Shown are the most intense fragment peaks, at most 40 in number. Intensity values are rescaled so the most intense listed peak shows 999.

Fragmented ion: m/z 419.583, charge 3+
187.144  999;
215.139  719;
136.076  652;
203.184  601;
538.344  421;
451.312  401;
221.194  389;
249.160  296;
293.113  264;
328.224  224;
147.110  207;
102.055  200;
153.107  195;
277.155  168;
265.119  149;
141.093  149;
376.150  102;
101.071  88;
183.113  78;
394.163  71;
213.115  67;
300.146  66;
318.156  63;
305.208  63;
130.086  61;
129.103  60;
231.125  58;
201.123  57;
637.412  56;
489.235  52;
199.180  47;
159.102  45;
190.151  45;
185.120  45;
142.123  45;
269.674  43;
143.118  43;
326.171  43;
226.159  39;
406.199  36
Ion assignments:
102.055,immonium E
136.076,immonium Y
187.144,a2
215.139,b2
226.159,y1²⁺
269.674,y2²⁺
305.208,intact tag
328.224,b3
451.312,y1
538.344,y2
637.412,y3
Matches:
1. TLIYEVSK[+304.2054] 0.95
Molecular formula: C51[13C]7H97N12[15N]O17; Calculated monoisotopic mass: 1255.7331 Da; Intensity explained: 52%; Backbone bonds with an ion: 5 of 7; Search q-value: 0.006; From protein: Ig-like domain-containing protein (A0A452DZA7)

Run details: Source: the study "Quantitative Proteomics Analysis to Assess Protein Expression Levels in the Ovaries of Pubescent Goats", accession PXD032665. Sample from Capra hircus. Conditions of this sample: strain: Anhui white goat; material: ovary; itraq mix: prepubertal and pubertal ovaries. Cleaved with trypsin. Spectrometer: Q Exactive HF.